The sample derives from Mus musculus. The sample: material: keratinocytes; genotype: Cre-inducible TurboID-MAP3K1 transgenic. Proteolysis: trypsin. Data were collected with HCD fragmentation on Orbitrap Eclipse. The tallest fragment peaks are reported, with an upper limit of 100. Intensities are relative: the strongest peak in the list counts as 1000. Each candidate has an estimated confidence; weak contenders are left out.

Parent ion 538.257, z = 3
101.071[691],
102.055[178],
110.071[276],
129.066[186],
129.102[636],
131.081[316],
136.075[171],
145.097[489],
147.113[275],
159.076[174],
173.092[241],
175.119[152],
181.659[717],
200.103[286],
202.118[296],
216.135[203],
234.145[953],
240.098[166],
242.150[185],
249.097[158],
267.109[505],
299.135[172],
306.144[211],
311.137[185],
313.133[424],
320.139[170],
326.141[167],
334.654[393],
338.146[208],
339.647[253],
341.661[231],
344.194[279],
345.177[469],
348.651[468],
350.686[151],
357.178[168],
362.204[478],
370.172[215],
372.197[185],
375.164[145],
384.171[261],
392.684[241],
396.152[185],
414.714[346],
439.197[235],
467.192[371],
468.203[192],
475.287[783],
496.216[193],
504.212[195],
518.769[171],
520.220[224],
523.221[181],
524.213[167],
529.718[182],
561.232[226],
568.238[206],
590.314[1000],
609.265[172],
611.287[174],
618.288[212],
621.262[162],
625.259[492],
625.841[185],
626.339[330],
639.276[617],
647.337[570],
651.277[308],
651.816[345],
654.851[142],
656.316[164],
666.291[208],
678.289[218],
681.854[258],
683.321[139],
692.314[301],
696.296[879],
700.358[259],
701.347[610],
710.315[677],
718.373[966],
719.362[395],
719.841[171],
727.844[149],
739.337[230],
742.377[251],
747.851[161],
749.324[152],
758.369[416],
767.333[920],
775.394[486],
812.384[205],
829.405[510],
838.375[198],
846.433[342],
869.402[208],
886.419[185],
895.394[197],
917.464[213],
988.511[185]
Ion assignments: 590.31 is y(5), 718.37 is y(6), 234.15 is y(2), 767.33 is b(7), 696.30 is b(6), 475.29 is y(4), 101.07 is Q immonium, 129.10 is y(1)-H2O, 701.35 is y(6)-NH3, 829.41 is y(7)-NH3, 625.26 is b(5), 145.10 is a(2), 362.20 is y(3), 345.18 is y(3)-NH3, 348.65 is b(6)++, 313.13 is b(5)++, 414.71 is y(7)-H2O++, 846.43 is y(7), 200.10 is internal-AQ, 344.19 is y(3)-H2O, 110.07 is H immonium, 147.11 is y(1), 384.17 is b(7)++, 700.36 is y(6)-H2O, 339.65 is b(6)-H2O++, 173.09 is b(2), 439.20 is b(8)-H2O++, 739.34 is a(7), 561.23 is b(10)-NH3++, 678.29 is b(6)-H2O, 917.46 is y(8), 216.14 is y(2)-H2O, 895.39 is b(8), 496.22 is b(4), 242.15 is internal-LQ, 988.51 is y(9), 102.06 is E immonium, 357.18 is internal-QDL, 524.21 is internal-AEH[+57.0215]E, 656.32 is y(11)++, 747.85 is y(13)-NH3++, 749.32 is b(7)-H2O, 350.69 is y(6)-H2O++, 375.16 is b(7)-H2O++
Candidate: TAEH[+57.0215]EAAQQDLQSK
Estimated probability: 55%
Other contenders: TAEHE[+57.0215]AAQQDLQSK (25%); TAE[+57.0215]HEAAQQDLQSK (5%)
Positional isomers that this scan does not fully resolve.
Organism: Mus musculus